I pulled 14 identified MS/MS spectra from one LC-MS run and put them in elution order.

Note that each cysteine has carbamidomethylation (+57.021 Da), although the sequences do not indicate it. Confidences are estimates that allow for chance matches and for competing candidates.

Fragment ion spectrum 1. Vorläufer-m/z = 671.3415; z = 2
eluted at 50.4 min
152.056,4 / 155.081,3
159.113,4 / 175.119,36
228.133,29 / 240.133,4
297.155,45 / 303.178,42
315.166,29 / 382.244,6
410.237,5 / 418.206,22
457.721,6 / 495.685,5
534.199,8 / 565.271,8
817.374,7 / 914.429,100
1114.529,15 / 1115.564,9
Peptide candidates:
1. VQSLPGPTGESNR (confidence 0.90)
Modified residues: none; Precursor error: +0.0 ppm; Species: Ruegeria pomeroyi
What each peak is:
155.081	int(PG)
175.119	y1
228.133	b2
297.155	b3-18
315.166	b3
410.237	b4-18
457.721	y9^2
817.374	y8
914.429	y9
1114.529	y11

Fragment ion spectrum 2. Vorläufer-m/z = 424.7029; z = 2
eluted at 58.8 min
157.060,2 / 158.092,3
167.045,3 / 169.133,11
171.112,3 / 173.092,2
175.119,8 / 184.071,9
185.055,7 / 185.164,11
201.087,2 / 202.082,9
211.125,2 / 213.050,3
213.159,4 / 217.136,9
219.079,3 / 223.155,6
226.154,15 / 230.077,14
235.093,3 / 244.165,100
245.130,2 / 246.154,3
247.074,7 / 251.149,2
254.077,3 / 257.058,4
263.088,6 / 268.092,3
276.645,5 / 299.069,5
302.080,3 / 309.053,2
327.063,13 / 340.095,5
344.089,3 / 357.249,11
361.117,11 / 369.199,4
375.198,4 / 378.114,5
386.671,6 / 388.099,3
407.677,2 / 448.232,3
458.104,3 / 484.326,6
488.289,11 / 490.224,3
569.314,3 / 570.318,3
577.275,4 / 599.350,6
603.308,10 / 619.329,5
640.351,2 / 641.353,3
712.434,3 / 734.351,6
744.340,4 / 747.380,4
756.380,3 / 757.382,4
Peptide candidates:
1. NDMMIPK (confidence 0.99)
Modified residues: none; Precursor error: -2.3 ppm; Species: Ruegeria pomeroyi
What each peak is:
202.082	a2
213.050	b2-17
217.136	int(MI-28)
219.079	int(DM-28)
226.154	y2-18
230.077	b2
235.093	int(MM-28)
244.165	y2
245.130	int(MI)
247.074	int(DM)
263.088	int(MM)
344.089	b3-17
357.249	y3
361.117	b3
378.114	int(DMM)
488.289	y4
619.329	y5
734.351	y6

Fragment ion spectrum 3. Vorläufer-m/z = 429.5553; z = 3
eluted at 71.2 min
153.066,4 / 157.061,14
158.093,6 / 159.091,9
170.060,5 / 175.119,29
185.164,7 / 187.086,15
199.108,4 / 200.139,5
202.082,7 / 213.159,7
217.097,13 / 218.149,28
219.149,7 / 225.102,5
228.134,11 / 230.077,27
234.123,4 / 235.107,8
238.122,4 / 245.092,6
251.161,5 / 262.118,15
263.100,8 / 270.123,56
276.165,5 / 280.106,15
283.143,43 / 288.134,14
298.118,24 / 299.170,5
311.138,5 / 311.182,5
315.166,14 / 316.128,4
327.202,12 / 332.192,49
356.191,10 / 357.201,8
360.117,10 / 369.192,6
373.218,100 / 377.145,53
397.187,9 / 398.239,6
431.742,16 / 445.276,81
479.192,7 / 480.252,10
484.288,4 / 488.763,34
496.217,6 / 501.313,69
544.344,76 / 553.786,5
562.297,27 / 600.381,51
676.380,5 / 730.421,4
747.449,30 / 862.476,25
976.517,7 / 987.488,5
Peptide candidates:
1. YFNDFVKPTR (confidence 0.99)
Modified residues: none; Precursor error: -1.1 ppm; Species: Ruegeria pomeroyi
What each peak is:
158.093	y1-17
175.119	y1
199.108	int(PT)
202.082	int(ND-28)
230.077	int(ND)
234.123	int(FN-28)
235.107	int(DF-28)
251.161	y4^2
262.118	int(FN)
263.100	int(DF)
276.165	y2
283.143	a2
311.138	b2
327.202	int(KPT)
356.191	y3-17
373.218	y3
377.145	int(FND)
397.187	a3
431.742	y7^2
480.252	y8-17^2
484.288	y4-17
488.763	y8^2
501.313	y4
553.786	y9-17^2
562.297	y9^2
600.381	y5
730.421	y6-17
747.449	y6
862.476	y7
976.517	y8

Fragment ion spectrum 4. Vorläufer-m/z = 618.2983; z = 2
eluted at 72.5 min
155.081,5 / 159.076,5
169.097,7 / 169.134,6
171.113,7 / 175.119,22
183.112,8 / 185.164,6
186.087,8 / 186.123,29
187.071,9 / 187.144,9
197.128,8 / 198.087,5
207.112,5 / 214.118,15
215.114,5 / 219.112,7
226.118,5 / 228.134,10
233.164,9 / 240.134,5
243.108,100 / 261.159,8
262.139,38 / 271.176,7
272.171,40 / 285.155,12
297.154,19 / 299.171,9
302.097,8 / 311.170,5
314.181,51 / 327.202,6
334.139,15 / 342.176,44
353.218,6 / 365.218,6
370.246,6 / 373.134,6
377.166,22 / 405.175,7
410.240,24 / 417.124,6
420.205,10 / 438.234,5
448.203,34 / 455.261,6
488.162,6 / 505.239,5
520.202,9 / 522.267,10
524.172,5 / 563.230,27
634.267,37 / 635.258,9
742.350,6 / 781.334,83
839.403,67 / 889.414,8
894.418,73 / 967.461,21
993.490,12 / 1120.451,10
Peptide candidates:
1. GANVIFADADDK (confidence 0.99)
Modified residues: none; Precursor error: -0.8 ppm; Species: Ruegeria pomeroyi
What each peak is:
159.076	int(AD-28)
186.087	int(AN)
186.123	int(NV-28)
187.071	int(AD)
214.118	int(NV)
215.114	a3
219.112	int(FA)
233.164	int(IF-28)
243.108	b3
261.159	int(IF)
262.139	y2
285.155	int(ANV)
302.097	int(DAD)
314.181	a4
334.139	int(FAD)
342.176	b4
373.134	int(ADAD)
377.166	y3
405.175	int(FADA)
417.124	int(DADD)
438.234	b5-17
448.203	y4
455.261	b5
563.230	y5
634.267	y6
781.334	y7
894.418	y8
993.490	y9
Likely co-fragmented peptide: VGIGAPGYPSYR (2+), giving y1 175.119, b4 327.202, y4 522.267, y6 742.350, y7 839.403, y9 967.461

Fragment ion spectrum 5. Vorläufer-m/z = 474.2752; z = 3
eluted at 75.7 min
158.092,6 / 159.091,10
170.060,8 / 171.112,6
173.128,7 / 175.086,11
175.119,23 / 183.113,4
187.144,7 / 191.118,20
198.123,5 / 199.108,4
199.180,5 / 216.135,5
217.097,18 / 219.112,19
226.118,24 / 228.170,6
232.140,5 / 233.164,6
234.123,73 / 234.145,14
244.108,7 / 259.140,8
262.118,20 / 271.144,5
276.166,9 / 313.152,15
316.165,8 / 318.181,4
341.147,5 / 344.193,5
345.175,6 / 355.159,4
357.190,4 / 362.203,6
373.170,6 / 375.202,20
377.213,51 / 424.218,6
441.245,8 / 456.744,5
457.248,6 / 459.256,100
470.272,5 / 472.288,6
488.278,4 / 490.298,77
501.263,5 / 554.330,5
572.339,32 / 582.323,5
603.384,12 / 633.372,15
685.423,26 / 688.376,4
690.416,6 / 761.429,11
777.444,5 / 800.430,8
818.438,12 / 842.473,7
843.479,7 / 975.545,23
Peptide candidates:
1. FAVKPTSSILTTR (confidence 0.99)
Modified residues: none; Precursor error: -3.4 ppm; Species: Ruegeria pomeroyi
What each peak is:
158.092	y1-17
175.119	y1
191.118	a2
219.112	b2
259.140	y2-17
276.166	y2
318.181	b3
373.170	int(PTSS)
377.213	y3
472.288	y4-18
488.278	y9^2
490.298	y4
603.384	y5
690.416	y6
777.444	y7
800.430	b8-18
818.438	b8
975.545	y9
Likely co-fragmented peptide: NFLLPQSK (2+), giving y2 234.145, b2 262.118, y3 362.203, b3 375.202, y4 459.256, y5 572.339, y6 685.423

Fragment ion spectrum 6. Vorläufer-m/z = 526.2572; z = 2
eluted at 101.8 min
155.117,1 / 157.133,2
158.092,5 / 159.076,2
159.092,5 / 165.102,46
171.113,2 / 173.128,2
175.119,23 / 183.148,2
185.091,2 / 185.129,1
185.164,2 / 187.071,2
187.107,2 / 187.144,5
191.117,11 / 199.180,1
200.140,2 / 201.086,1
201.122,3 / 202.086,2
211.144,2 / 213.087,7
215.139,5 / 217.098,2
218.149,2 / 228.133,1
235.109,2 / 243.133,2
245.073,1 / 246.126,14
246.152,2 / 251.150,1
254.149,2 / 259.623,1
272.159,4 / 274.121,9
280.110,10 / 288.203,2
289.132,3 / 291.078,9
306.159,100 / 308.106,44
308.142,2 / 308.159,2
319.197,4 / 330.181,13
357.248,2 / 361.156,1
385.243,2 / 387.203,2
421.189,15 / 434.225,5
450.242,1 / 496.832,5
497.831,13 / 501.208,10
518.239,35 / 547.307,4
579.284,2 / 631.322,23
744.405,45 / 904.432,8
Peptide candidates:
1. FCIIPDMR (confidence 0.99)
Modified residues: only the fixed ones; Precursor error: +0.7 ppm; Species: Ruegeria pomeroyi
What each peak is:
158.092	y1-17
175.119	y1
183.148	int(IP-28)
185.091	int(PD-28)
211.144	int(IP)
213.087	int(PD)
246.126	int(CI-28)
259.623	y4^2
274.121	int(CI)
280.110	a2
289.132	y2-17
306.159	y2
308.106	b2
387.203	int(CII)
421.189	b3
501.208	y4-17
518.239	y4
631.322	b5
744.405	y6
904.432	y7

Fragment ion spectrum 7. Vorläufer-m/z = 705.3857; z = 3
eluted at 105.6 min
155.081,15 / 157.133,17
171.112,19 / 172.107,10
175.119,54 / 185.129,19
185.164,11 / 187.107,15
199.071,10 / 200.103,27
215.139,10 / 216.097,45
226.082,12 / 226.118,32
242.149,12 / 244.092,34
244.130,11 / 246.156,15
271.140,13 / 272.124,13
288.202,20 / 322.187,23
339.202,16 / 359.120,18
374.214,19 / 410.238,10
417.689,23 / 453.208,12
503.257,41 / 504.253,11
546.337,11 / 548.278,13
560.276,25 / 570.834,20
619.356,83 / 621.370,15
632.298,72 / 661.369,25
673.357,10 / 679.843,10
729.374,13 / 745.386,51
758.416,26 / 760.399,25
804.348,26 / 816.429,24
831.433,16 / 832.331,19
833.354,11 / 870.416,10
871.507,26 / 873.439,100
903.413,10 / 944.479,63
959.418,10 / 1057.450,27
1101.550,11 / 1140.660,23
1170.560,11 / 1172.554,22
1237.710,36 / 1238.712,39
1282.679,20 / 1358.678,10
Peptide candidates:
1. YSQGLTNLPPTAHIGYLLR (confidence 0.90)
Modified residues: none; Precursor error: +1.5 ppm; Species: Ruegeria pomeroyi
What each peak is:
175.119	y1
288.202	y2
322.187	int(AHI)
504.253	int(PPTAH)
546.337	y4-18
570.834	y10^2
619.356	y11^2
621.370	y5
632.298	b6-18
871.507	y7
1140.660	y10
1237.710	y11
1238.712	y11 M+1
Likely co-fragmented peptide: NEDMDKVPGALAGALEEAQR (3+), giving b2 244.092, b3 359.120, y3 374.214, y4 503.257, y6 745.386, y8 873.439, y9 944.479, y13 1282.679

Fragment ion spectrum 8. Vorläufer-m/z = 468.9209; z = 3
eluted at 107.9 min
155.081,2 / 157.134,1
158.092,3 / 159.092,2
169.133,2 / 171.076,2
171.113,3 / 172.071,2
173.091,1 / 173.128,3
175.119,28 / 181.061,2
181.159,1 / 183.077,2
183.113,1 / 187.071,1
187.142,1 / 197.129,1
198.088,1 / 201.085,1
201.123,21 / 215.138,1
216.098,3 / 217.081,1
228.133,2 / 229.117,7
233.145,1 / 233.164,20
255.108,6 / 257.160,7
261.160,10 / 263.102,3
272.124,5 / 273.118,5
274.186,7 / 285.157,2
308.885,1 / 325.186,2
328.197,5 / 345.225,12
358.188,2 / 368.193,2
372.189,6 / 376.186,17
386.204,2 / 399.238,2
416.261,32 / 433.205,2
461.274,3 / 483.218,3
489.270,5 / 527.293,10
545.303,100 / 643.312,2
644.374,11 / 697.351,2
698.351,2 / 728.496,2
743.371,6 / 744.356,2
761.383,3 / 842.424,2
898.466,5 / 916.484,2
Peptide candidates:
1. LFDIGNTVEAAVR (confidence 0.99)
Modified residues: none; Precursor error: -0.0 ppm; Species: Ruegeria pomeroyi
What each peak is:
158.092	y1-17
171.113	int(IG)
172.071	int(GN)
173.091	int(EA-28)
173.128	int(TV-28)
175.119	y1
183.077	int(EA-18)
183.113	int(TV-18)
198.088	int(NT-18)
201.085	int(EA)
201.123	int(TV)
216.098	int(NT)
229.117	int(DI)
233.164	a2
255.108	int(GNT-18)
257.160	y2-17
261.160	b2
263.102	int(FD)
272.124	int(EAA)
273.118	int(GNT)
274.186	y2
285.157	int(IGN)
328.197	y3-17
345.225	y3
372.189	int(GNTV)
376.186	b3
386.204	int(IGNT)
399.238	y4-17
416.261	y4
433.205	int(FDIG)
461.274	a4
489.270	b4
527.293	y5-18
545.303	y5
643.312	b6-17
644.374	y6
743.371	b7-18
744.356	b7-17
761.383	b7
898.466	y9-18
916.484	y9

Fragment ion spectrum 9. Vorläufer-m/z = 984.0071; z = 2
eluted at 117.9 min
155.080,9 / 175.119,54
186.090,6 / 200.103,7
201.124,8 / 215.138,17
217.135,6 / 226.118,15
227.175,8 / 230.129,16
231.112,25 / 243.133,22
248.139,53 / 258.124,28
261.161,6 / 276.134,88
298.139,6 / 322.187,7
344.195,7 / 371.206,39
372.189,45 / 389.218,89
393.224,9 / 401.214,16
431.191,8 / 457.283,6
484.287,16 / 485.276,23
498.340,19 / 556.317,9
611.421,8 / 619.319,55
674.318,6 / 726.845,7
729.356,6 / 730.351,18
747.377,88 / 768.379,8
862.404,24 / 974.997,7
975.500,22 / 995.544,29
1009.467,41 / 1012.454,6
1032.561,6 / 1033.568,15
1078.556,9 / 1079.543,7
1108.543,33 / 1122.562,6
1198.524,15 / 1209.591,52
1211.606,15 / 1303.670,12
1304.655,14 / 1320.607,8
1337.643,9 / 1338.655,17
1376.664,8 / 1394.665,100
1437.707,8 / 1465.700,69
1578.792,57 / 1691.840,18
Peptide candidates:
1. QFILAGQTVFDQPEAFR (confidence 0.99)
Modified residues: none; Precursor error: +2.4 ppm; Species: Ruegeria pomeroyi
What each peak is:
175.119	y1
201.124	int(TV)
226.118	int(QP)
227.175	int(IL)
248.139	a2
258.124	b2-18
261.161	int(FI)
276.134	b2
298.139	int(PEA)
322.187	y2
371.206	b3-18
372.189	b3-17
389.218	b3
393.224	y3
484.287	b4-18
485.276	b4-17
556.317	b5-17
619.319	y5
730.351	y6-17
747.377	y6
862.404	y7
974.997	parent-18^2
1009.467	y8
1108.543	y9
1209.591	y10
1337.643	y11
1376.664	y12-18
1394.665	y12
1465.700	y13
1578.792	y14

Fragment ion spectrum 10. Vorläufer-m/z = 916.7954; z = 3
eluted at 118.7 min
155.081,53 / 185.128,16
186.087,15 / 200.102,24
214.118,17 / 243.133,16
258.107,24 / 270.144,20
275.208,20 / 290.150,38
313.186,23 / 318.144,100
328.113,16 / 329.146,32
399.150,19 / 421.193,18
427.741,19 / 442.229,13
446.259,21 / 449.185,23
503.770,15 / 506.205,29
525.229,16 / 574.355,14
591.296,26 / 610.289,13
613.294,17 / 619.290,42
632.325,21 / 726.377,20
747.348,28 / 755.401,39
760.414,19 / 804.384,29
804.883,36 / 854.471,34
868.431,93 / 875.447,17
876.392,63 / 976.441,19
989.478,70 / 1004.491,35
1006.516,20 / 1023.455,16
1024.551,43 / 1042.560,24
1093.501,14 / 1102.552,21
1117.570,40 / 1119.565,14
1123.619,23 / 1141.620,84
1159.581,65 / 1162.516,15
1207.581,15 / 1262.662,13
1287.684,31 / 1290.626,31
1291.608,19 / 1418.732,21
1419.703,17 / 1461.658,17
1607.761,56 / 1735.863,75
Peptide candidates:
1. KIAQEANVSTVPGYMGLIEDADEAVK (confidence 0.90)
Modified residues: none; Precursor error: -1.6 ppm; Species: Ruegeria pomeroyi
What each peak is:
313.186	int(IAQ)
318.144	int(PGY)
329.146	int(AQE)
427.741	b8^2
442.229	int(IAQE)
446.259	y4
449.185	int(PGYM)
506.205	int(PGYMG)
619.290	int(PGYMGL)
632.325	y6
747.348	y7
755.401	b7
804.384	y15^2
804.883	y15^2 M+1
854.471	b8
876.392	y8
989.478	y9
1024.551	b10-18
1042.560	b10
1102.552	y10
1123.619	b11-18
1141.620	b11
1159.581	y11
1207.581	b23-18^2
1290.626	y12
1607.761	y15

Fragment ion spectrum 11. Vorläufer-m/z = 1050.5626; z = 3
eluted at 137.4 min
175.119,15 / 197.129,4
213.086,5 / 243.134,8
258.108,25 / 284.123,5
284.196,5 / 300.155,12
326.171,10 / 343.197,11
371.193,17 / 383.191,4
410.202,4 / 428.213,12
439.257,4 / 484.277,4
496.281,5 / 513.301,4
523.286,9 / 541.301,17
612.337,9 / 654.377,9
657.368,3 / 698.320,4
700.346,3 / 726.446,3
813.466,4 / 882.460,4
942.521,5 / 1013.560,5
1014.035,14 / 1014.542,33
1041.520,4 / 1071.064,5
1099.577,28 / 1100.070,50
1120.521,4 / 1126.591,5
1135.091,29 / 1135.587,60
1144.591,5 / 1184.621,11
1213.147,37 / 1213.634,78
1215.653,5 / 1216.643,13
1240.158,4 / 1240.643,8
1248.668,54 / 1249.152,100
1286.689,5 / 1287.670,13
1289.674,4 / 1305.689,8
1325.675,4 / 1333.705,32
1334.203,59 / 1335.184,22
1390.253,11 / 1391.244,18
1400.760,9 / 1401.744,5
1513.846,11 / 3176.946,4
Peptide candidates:
1. AGEILGIAGVAGNGQSELLEVLGGMRPGSGAIR (confidence 0.90)
Modified residues: none; Precursor error: -0.1 ppm; Species: Ruegeria pomeroyi
What each peak is:
175.119	y1
258.108	b3
284.196	int(ILG)
300.155	int(GEI)
343.197	a4
371.193	b4
484.277	b5
513.301	a6
523.286	b6-18
541.301	b6
654.377	b7
657.368	y7
813.466	y8
1014.035	y20^2
1014.542	y20^2 M+1
1041.520	y11-17
1071.064	y21^2
1099.577	y22^2
1100.070	y22^2 M+1
1126.591	y23-17^2
1135.091	y23^2
1135.587	y23^2 M+1
1184.621	y24^2
1213.147	y25^2
1240.158	y26-17^2
1248.668	y26^2
1286.689	b27-18^2
1333.705	y28^2
1334.203	y28^2 M+1
1390.253	y29^2

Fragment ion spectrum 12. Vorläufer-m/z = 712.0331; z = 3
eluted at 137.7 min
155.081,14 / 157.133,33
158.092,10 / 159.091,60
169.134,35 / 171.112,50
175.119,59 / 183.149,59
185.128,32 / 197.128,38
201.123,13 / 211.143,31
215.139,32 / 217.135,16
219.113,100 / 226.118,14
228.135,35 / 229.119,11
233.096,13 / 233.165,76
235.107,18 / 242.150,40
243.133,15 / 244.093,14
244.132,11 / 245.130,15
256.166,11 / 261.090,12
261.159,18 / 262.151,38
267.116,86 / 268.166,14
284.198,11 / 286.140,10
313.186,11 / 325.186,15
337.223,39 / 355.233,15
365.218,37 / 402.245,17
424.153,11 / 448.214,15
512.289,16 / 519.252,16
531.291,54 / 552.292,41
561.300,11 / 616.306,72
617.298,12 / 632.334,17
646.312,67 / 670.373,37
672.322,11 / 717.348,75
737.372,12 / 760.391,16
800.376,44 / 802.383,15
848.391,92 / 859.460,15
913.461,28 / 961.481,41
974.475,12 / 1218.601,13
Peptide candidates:
1. FIPGPIFCQLLMADEINR (confidence 0.99)
Modified residues: only the fixed ones; Precursor error: +1.1 ppm; Species: Ruegeria pomeroyi
What each peak is:
158.092	y1-17
175.119	y1
233.165	a2
261.159	b2
268.166	int(IPG)
355.233	int(QLL)
365.218	int(IPGP)
402.245	y3
512.289	b5
531.291	y4
646.312	y5
717.348	y6
848.391	y7
961.481	y8

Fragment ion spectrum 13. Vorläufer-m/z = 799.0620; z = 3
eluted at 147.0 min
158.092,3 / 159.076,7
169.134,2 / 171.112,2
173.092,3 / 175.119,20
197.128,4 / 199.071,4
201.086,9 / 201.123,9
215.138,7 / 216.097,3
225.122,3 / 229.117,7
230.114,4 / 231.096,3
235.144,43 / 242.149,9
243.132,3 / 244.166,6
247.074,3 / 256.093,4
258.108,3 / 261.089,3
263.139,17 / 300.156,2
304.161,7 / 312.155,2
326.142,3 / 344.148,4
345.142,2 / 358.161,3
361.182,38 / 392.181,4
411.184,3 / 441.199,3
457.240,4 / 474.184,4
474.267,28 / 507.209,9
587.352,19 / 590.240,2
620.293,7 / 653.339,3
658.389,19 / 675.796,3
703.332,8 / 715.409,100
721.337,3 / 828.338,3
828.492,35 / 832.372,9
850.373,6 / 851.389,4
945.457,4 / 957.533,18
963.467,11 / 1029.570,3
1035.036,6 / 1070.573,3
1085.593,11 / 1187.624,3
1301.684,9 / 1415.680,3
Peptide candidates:
1. YVEDLTELMDTGAELGALLGER (confidence 0.99)
Modified residues: none; Precursor error: +0.7 ppm; Species: Ruegeria pomeroyi
What each peak is:
158.092	y1-17
159.076	int(TG)
171.112	int(LG)
173.092	int(AE-28)
175.119	y1
197.128	int(LT-18)
201.086	int(AE)
201.123	int(VE-28)
215.138	int(LT)
225.122	int(EL-18)
229.117	int(VE)
230.114	int(TGA)
231.096	int(TE)
235.144	a2
242.149	int(LGA)
243.132	int(EL)
247.074	int(MD)
258.108	int(GAE)
263.139	b2
300.156	int(ELG)
304.161	y2
345.142	int(DTGA)
358.161	int(EDL)
361.182	y3
392.181	b3
457.240	y4-17
474.267	y4
507.209	b4
587.352	y5
620.293	b5
658.389	y6
703.332	b6-18
715.409	y7
721.337	b6
828.492	y8
832.372	b7-18
850.373	b7
945.457	b8-18
957.533	y9
963.467	b8
1085.593	y11
1415.680	y14-17

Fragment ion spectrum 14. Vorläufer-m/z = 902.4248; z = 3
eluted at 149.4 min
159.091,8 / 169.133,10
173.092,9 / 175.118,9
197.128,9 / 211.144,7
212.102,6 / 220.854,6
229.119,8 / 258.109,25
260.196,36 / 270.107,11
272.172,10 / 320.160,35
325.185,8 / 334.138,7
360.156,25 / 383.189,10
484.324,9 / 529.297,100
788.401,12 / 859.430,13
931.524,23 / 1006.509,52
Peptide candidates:
1. TAFIDGTPFDFMEQVFAMQPGDLK (confidence 0.90)
Modified residues: none; Precursor error: -1.0 ppm; Species: Ruegeria pomeroyi
What each peak is:
173.092	b2
229.119	int(ID)
258.109	int(EQ)
260.196	y2
270.107	int(PGD)
320.160	b3
360.156	int(PFD)
383.189	int(PGDL)
529.297	y5
788.401	y7
859.430	y8
1006.509	y9

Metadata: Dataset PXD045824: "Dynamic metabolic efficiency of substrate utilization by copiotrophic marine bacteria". The study's record names Alteromonas macleodii and Ruegeria pomeroyi DSS-3. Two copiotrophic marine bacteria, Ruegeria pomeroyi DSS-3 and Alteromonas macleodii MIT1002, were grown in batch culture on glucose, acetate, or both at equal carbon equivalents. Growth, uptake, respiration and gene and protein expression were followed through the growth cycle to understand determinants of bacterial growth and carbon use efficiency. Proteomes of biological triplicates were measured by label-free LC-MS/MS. Sample details: strain: DSS-3; material: cells; medium: acetate. The protease used was trypsin. Data were collected on Orbitrap Fusion.